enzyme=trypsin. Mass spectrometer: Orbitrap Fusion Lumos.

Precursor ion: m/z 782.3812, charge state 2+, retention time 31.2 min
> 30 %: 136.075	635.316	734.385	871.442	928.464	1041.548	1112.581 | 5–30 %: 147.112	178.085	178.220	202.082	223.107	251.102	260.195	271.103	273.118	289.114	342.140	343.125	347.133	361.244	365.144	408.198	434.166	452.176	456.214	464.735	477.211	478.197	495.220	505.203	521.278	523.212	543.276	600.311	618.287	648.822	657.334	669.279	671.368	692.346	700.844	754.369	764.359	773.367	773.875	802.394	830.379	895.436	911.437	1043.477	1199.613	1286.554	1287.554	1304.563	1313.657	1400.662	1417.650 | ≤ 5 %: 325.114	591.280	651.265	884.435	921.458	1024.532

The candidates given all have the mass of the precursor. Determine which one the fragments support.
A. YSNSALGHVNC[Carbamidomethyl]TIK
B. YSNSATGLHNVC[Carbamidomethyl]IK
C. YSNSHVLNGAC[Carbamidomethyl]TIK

A, YSNSALGHVNC[Carbamidomethyl]TIK.

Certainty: 99%
Fragment ions:
y1 147.112
y2 260.195
y3 361.244
y4 521.278
y5 635.316
y6 734.385
y7 871.442
y8 928.464
y8^2 464.735
y9 1041.548
y10 1112.581
y11 1199.613
y11^2 600.311
y12 1313.657
y12^2 657.334
y13^2 700.844
b2 251.102
b3 365.144
b4 452.176
b5 523.212
b8 830.379
b10 1043.477
b12 1304.563
b13 1417.650
y12-NH3^2 648.822
b3-H2O 347.133
b4-H2O 434.166
b5-H2O 505.203
b6-H2O 618.287
b9-H2O 911.437
b12-H2O 1286.554
a2 223.107
a5 495.220
prec-H2O^2 773.367
prec-NH3^2 773.875
internal SN 202.082
internal SNS-H2O 271.103
internal NSA 273.118
internal SNS 289.114
internal GHVN 408.198
Imm-Y 136.075
b12-H2O iso1 1287.554